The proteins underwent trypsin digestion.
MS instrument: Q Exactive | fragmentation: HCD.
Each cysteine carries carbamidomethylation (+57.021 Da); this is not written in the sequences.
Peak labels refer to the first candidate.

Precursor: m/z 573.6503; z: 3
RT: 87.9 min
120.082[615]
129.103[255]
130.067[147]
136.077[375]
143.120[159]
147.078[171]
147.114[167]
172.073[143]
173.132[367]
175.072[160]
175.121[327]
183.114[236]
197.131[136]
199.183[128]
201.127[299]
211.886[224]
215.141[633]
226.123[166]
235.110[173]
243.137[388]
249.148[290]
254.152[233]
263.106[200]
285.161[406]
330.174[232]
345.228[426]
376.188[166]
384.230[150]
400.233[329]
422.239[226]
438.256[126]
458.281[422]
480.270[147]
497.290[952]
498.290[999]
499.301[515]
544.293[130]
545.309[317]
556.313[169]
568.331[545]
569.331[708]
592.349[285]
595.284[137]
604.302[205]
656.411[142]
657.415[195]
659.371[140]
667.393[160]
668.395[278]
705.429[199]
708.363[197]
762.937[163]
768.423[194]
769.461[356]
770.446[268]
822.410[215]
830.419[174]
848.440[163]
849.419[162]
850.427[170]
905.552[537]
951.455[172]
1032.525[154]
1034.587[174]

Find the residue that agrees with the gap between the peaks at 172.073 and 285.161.
The interval measures 113.088 and matches leucine or isoleucine (L/I), residue mass 113.084.

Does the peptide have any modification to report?
No.

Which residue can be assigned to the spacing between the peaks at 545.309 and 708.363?
The step is 163.054; tyrosine (Y) has residue mass 163.063 and matches it.

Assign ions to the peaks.
175.121 (y1) | 458.281 (y4) | 545.309 (y5) | 708.363 (y6) | 822.410 (y7) | 951.455 (y8) | 172.073 (b2) | 285.161 (b3) | 384.230 (b4) | 136.077 (imm(Y))

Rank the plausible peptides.
NGLVIASLENYSPVSR
Confidence: very strong

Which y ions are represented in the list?
y1, y4, y5, y6, y7 and y8.